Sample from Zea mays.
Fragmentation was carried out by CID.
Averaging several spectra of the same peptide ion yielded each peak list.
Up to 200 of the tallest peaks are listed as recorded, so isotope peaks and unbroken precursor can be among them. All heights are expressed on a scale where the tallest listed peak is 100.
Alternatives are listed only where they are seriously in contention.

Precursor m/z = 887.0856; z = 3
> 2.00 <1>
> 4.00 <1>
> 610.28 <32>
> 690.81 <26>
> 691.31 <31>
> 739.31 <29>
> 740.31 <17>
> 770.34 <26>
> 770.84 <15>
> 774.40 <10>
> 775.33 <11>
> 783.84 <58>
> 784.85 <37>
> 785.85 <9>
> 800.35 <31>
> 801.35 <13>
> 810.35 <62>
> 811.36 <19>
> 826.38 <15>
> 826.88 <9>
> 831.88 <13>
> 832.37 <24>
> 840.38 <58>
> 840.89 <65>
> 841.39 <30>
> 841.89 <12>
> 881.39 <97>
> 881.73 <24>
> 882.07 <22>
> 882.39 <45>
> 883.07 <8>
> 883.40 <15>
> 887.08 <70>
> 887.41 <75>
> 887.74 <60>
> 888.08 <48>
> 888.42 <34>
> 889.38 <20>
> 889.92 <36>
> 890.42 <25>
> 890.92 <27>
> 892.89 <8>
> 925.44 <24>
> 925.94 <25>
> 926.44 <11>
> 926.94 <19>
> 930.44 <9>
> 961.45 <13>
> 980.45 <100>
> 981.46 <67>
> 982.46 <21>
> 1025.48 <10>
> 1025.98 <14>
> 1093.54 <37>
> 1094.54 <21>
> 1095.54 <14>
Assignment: IGSEHFEPSGPQNWIVAAEGQDYK
P(correct): 90%
Runners-up: none
Chemical formula: C119H171N31O39; Order not fixed by the main ion series: I1-E7, P8-N13, G20-K24
Matched peaks:
980.45  y9
881.39  y8
887.41  prec(3+) iso1
887.08  prec(3+)
981.46  y9 iso1
840.89  b15(2+) iso1
810.35  y7
887.74  prec(3+) iso2
840.38  b15(2+)
783.84  b14(2+)
888.08  prec(3+) iso3
882.39  y8 iso1
1093.54  y10
889.92  b16(2+)
610.28  y5
691.31  b13(2+) iso1
800.35  b7
841.39  b15(2+) iso2
739.31  y6
890.92  b16(2+) iso2
690.81  b13(2+)
925.94  b17(2+) iso1
890.42  b16(2+) iso1
925.44  b17(2+)
832.37  b15-17(2+) iso1
1094.54  y10 iso1
982.46  y9 iso2
811.36  y7 iso1
926.94  b17(2+) iso3
740.31  y6 iso1
883.40  y8 iso2
1095.54  y10 iso2
1025.98  b19(2+) iso1
831.88  b15-17(2+)
801.35  b7 iso1
841.89  b15(2+) iso3
926.44  b17(2+) iso2
775.33  b14-17(2+)
1025.48  b19(2+)
930.44  y17(2+)